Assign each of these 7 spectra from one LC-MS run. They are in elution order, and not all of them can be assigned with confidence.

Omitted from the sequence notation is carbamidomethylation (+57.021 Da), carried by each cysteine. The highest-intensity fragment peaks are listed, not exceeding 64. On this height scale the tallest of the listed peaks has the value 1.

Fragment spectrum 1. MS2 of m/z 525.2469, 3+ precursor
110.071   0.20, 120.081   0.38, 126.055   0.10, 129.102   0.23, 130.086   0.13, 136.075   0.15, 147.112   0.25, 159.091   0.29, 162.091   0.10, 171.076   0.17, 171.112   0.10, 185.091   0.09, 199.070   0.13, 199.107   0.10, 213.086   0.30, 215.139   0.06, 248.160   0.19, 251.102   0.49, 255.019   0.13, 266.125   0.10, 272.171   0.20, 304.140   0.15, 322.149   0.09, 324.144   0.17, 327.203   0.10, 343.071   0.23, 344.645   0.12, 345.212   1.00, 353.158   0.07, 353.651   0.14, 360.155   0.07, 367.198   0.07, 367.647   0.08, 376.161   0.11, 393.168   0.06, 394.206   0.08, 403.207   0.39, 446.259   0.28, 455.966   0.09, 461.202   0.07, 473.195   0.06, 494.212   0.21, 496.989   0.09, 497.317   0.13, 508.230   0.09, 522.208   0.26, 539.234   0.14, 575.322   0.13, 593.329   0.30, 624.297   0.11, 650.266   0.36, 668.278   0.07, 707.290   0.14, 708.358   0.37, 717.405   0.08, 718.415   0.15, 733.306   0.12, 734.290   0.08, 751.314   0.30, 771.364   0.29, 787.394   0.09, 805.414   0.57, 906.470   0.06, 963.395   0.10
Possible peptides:
- QSWHQ[+0.9840]TPDFTPTK, moderate, 65%
- Q[+0.9840]SWHQTPDFTPTK, very low, 35%
These differ only in where the modification sits.
Organism: Homo sapiens; Precursor neutral mass: 1572.719 Da
Matched peaks (top candidate):
y1 147.112
y2 248.160
y3 345.212
y4 446.259
y5 593.329
y6 708.358
y7 805.414
y7++ 403.207
b4 539.234
b5 668.278
y1-H2O 129.102
y1-NH3 130.086
y3-H2O 327.203
y5-H2O 575.322
y7-H2O 787.394
y7-H2O++ 394.206
b2-NH3 199.070
b4-NH3 522.208
b5-H2O 650.266
b6-H2O 751.314
b6-H2O++ 376.161
b8-H2O 963.395
internal TP-CO 171.112
internal PD-CO 185.091
internal TP 199.107
internal PD 213.086
internal WH 324.144
internal PDF 360.155
internal TPDF 461.202
H immonium 110.071
F immonium 120.081
W immonium 159.091

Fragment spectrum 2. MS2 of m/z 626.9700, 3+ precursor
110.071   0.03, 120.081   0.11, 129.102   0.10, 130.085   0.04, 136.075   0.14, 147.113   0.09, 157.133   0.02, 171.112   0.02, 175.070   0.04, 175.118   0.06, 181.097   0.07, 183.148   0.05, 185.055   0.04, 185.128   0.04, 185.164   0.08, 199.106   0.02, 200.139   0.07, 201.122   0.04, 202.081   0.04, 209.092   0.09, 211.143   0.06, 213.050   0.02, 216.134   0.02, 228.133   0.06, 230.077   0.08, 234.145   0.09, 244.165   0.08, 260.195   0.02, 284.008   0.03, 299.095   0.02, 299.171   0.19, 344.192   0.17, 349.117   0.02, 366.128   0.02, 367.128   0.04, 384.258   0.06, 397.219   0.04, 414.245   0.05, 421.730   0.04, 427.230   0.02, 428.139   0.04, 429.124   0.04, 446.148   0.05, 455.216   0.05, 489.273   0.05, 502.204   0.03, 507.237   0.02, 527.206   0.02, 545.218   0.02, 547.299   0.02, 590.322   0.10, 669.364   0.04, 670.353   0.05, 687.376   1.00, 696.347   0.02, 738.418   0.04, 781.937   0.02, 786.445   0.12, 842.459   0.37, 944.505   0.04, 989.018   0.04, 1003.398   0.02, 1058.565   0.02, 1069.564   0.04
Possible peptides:
- DNSEVQFNSAVPTNLSR picked at isotope +1, high, 90%
Share of listed intensity explained: 52%; Cleavages seen: 10 of 16; Organism: Homo sapiens; Precursor neutral mass: 1877.888 Da (M+1 peak)
Matched peaks:
y1 175.118
y4 489.273
y5 590.322
y6 687.376
y6++ 344.192
y7 786.445
y9 944.505
y10 1058.565
b2 230.077
b4 446.148
b5 545.218
y6-H2O 669.364
y6-NH3 670.353
b2-NH3 213.050
b3-H2O 299.095
b4-H2O 428.139
b4-NH3 429.124
b5-H2O 527.206
b9-H2O 1003.398
a2 202.081
internal AV 171.112
internal PT-H2O 181.097
internal PT 199.106
internal VQ-CO 200.139
internal LS 201.122
internal VQ 228.133
F immonium 120.081

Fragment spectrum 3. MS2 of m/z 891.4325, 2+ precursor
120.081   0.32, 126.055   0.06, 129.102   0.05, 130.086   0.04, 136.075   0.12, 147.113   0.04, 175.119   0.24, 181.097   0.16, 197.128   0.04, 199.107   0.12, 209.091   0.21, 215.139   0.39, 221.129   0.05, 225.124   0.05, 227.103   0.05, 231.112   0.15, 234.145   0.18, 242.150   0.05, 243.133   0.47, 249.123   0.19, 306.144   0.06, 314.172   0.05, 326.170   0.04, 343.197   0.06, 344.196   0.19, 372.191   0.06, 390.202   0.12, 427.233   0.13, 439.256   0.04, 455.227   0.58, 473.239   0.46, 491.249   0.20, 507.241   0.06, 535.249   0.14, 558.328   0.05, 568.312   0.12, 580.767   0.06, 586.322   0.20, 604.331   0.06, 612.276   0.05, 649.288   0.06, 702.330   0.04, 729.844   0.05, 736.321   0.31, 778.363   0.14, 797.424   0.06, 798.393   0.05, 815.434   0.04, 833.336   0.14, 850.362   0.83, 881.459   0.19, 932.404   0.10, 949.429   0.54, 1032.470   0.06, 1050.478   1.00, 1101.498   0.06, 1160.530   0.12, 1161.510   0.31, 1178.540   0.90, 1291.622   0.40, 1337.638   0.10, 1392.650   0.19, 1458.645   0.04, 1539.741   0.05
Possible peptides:
- Q[+0.9840]LFTLQTVNSNGTSDR, very high, 99%
Share of listed intensity explained: 71%; Cleavages seen: 11 of 15; Organism: Homo sapiens; Precursor neutral mass: 1780.850 Da
Matched peaks:
y1 175.119
y5 535.249
y6 649.288
y7 736.321
y8 850.362
y9 949.429
y10 1050.478
y11 1178.540
y12 1291.622
y14 1539.741
b2 243.133
b3 390.202
b4 491.249
b5 604.331
y8-NH3 833.336
y9-NH3 932.404
y10-H2O 1032.470
y11-H2O 1160.530
y11-NH3 1161.510
y11-H2O++ 580.767
b2-H2O 225.124
b3-H2O 372.191
b4-H2O 473.239
b5-H2O 586.322
b7-H2O 815.434
a2 215.139
internal FT-CO 221.129
internal FT-H2O 231.112
internal LQ 242.150
internal FT 249.123
internal TLQ 343.197
F immonium 120.081

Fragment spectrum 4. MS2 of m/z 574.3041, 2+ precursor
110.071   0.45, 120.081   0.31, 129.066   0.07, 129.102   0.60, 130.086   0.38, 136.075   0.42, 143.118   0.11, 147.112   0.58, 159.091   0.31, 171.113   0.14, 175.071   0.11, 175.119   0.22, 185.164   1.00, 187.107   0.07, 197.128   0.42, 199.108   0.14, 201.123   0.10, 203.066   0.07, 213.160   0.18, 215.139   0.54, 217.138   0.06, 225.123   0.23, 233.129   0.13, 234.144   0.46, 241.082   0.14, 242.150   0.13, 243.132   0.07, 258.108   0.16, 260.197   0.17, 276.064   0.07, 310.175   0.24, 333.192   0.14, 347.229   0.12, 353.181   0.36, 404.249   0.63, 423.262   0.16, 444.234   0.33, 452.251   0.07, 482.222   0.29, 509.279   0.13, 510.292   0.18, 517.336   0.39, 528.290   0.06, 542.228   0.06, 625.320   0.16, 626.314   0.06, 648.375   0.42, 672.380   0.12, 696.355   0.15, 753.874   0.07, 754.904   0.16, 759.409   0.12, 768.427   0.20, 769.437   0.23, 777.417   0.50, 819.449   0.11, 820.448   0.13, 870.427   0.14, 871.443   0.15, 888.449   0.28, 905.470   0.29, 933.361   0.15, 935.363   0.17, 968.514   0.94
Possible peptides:
- Q[+0.9840]LQEMLGLSK, very high, 98%
Share of listed intensity explained: 42%; Cleavages seen: 8 of 9; Organism: Homo sapiens; Precursor neutral mass: 1146.594 Da
Matched peaks:
y1 147.112
y2 234.144
y3 347.229
y4 404.249
y5 517.336
y6 648.375
y7 777.417
y8 905.470
b2 243.132
y1-H2O 129.102
y1-NH3 130.086
y7-H2O 759.409
y8-NH3 888.449
y8-H2O++ 444.234
b2-H2O 225.123
b3-H2O 353.181
b4-H2O 482.222
a2 215.139

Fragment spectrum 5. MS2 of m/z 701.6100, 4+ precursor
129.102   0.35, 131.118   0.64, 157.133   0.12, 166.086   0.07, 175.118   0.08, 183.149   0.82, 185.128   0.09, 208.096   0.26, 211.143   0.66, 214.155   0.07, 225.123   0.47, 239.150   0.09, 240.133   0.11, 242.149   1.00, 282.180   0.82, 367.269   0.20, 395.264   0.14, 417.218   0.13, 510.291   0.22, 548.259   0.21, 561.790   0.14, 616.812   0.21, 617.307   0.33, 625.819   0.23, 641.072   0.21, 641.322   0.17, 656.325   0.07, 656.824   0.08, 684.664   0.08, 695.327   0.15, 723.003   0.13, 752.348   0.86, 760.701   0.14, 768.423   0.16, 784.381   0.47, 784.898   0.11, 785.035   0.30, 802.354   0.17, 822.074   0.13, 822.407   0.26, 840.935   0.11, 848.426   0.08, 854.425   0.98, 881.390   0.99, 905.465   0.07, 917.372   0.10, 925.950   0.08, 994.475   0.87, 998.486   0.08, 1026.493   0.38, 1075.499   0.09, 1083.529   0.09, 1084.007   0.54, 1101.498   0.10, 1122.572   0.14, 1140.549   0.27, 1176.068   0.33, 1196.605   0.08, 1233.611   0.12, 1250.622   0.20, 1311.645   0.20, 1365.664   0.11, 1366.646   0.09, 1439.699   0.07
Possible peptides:
- IQPLAIDGGSKDEIDQKLEGFMNQR picked at isotope +1, high, 90%
Share of listed intensity explained: 79%; Cleavages seen: 17 of 24; Organism: Homo sapiens; Precursor neutral mass: 2802.411 Da (M+1 peak)
Matched peaks:
y1 175.118
y3 417.218
y4 548.259
y5 695.327
y6 752.348
y7 881.390
y8 994.475
y9 1122.572
y9++ 561.790
y10 1250.622
y10++ 625.819
y11 1365.664
y15++ 925.950
y18++ 1026.493
y18+++ 684.664
y19++ 1084.007
y19+++ 723.003
y20++ 1140.549
y20+++ 760.701
y21++ 1176.068
y21+++ 784.381
y22+++ 822.074
y23+++ 854.425
y23++++ 641.072
b2 242.149
y10-NH3 1233.611
y10-H2O++ 616.812
y10-NH3++ 617.307
y19-NH3++ 1075.499
b2-NH3 225.123
a2 214.155
internal LA-CO 157.133
internal PL-CO 183.149
internal LA 185.128
internal PL 211.143
internal PLA 282.180
internal PLAI 395.264
internal PLAID 510.291
y23++++ isotope 641.322
y22+++ isotope 822.407

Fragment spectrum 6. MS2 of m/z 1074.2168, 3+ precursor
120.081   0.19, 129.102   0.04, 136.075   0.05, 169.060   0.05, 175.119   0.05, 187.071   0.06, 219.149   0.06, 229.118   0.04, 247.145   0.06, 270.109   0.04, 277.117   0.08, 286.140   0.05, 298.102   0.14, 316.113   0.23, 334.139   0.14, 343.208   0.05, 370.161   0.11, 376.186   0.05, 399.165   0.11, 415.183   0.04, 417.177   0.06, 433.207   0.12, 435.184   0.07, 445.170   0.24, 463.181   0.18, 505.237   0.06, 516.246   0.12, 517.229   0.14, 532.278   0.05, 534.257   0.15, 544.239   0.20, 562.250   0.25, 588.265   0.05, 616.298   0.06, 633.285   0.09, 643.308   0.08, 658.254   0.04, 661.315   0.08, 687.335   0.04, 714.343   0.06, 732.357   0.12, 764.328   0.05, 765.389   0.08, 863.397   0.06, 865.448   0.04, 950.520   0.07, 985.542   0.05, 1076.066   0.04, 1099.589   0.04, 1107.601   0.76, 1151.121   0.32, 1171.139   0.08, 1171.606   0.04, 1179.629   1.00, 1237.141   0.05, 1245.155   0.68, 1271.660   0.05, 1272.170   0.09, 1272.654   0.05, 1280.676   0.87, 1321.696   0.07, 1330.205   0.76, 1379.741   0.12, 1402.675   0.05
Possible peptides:
- Q[+0.9840]GEFVVAMGSPFALQNTITSGIVSSAQRPAR, high, 90%
Share of listed intensity explained: 81%; Cleavages seen: 12 of 30; Organism: Homo sapiens; Precursor neutral mass: 3219.629 Da
Matched peaks:
y1 175.119
y3 343.208
y19++ 985.542
y21++ 1107.601
y22++ 1151.121
y23++ 1179.629
y24++ 1245.155
y25++ 1280.676
y26++ 1330.205
y27++ 1379.741
b2 187.071
b3 316.113
b4 463.181
b5 562.250
b6 661.315
b7 732.357
b8 863.397
y25-H2O++ 1271.660
y26-NH3++ 1321.696
b2-H2O 169.060
b3-H2O 298.102
b4-H2O 445.170
b5-H2O 544.239
b6-H2O 643.308
b7-H2O 714.343
a4 435.184
a5 534.257
internal FV-CO 219.149
internal FV 247.145
internal EF 277.117
internal GEF 334.139
internal EFV 376.186
internal GEFV 433.207
F immonium 120.081
y25-H2O++ isotope 1272.170

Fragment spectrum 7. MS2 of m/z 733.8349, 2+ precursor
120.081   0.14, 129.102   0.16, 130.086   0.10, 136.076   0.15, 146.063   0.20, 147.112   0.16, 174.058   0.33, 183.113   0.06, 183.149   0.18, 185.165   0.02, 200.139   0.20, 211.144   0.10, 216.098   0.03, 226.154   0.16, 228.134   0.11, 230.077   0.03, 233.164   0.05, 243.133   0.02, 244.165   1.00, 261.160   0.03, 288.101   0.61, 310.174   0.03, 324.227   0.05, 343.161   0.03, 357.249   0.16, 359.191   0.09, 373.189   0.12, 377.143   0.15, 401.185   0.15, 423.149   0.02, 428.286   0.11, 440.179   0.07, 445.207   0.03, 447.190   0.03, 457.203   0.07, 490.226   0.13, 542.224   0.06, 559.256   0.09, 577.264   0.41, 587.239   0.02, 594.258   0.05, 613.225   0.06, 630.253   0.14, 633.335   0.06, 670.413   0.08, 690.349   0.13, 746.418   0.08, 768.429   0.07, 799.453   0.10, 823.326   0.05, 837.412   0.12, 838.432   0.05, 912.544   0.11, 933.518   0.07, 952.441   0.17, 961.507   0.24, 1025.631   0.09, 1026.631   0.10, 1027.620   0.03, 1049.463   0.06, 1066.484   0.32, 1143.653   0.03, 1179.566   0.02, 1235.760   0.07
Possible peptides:
- [+42.0106]-MNLNDFISMDPK, very high, 99%
Share of listed intensity explained: 70%; Cleavages seen: 10 of 11; Organism: Homo sapiens; Precursor neutral mass: 1465.655 Da
Matched peaks:
y1 147.112
y2 244.165
y3 359.191
y5 577.264
y6 690.349
y7 837.412
y8 952.441
y9 1066.484
y10 1179.566
b1 174.058
b2 288.101
b3 401.185
b5 630.253
y1-H2O 129.102
y1-NH3 130.086
y2-H2O 226.154
y5-H2O 559.256
y9-NH3 1049.463
b5-NH3 613.225
a1 146.063
a3 373.189
internal NL-CO 200.139
internal NL 228.134
internal ND 230.077
internal FI-CO 233.164
internal FI 261.160
internal LND 343.161
internal NDF 377.143
internal ISMD 447.190
internal NLND 457.203
internal LNDF 490.226
F immonium 120.081

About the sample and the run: This sample is of Homo sapiens origin. Cleaved with trypsin. For these spectra the fragmentation method was HCD.